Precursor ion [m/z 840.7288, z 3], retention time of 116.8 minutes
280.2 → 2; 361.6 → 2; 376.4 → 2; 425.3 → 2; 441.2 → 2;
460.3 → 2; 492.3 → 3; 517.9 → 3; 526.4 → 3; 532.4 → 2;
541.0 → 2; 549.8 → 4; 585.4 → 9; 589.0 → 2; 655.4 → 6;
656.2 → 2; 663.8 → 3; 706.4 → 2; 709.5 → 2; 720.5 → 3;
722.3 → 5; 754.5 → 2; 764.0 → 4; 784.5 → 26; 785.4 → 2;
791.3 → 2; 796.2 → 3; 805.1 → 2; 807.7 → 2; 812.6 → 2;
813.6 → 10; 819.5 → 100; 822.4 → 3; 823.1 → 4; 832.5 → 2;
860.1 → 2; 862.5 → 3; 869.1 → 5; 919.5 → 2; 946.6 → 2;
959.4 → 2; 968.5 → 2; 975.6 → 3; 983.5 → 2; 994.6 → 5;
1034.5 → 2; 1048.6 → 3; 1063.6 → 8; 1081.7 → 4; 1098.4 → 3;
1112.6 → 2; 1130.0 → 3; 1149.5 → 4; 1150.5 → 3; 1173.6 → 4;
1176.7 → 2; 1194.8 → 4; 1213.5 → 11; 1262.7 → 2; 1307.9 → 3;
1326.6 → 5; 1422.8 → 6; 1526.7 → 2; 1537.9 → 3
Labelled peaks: 425.3 (y3), 585.4 (y4), 722.3 (y5), 492.3 (y7²⁺), 1098.4 (y8), 549.8 (y8²⁺), 1213.5 (y9), 1326.6 (y10), 663.8 (y10²⁺), 720.5 (y11²⁺), 1526.7 (y12), 764.0 (y12²⁺), 869.1 (y14²⁺), 526.4 (b4), 655.4 (b5), 784.5 (b6), 994.6 (b8), 1081.7 (b9), 1194.8 (b10), 1307.9 (b11), 1422.8 (b12), 1537.9 (b13), 968.5 (b16²⁺), 1048.6 (b17²⁺), 1130.0 (b18²⁺), 1173.6 (b19²⁺), 819.5 (y6-NH3), 1063.6 (b9-H2O), 589.0 (b10-H2O²⁺), 785.4 (b6 isotope)
Peptide: [+229.1629]-GPAAEEPLSLLDDM[+15.9949]NHC[+57.0215]YSR
Est. probability: 99%
Modified residues: a TMT 6/10/11-plex tag on the N-terminus, oxidation on M14 and carbamidomethylation on C17 | Calculated monoisotopic mass: 2519.1624 Da | Mass error: +0.9 ppm | Explained intensity: 75% | Backbone bonds with an ion: 14 of 19 | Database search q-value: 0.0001 | Protein match: DNA-binding protein inhibitor ID-3 (ID3, Q02535) | Measured neutral mass: 2519.165 Da | Residues whose order the peaks leave open: G1-A4, P7-L8, M14-N15

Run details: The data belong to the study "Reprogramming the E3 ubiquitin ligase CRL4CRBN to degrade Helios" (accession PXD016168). Origin (species): Homo sapiens. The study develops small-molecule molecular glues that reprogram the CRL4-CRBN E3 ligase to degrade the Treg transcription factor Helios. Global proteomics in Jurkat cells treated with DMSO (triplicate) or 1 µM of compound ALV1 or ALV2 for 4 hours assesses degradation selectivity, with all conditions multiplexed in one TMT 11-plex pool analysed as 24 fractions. Sample conditions: run type: fraction series; strain: Jurkat; material: cells; health: T-cell acute lymphoblastic leukemia cell line; time: 4 hours; tmt channels: vehicle (DMSO) x3, ALV1 1 µM, ALV2 1 µM; fraction: 19. Protein digestion was performed with trypsin. Spectra were recorded on Orbitrap Fusion Lumos using CID fragmentation. The fragment scans are low resolution (about ±0.5 m/z).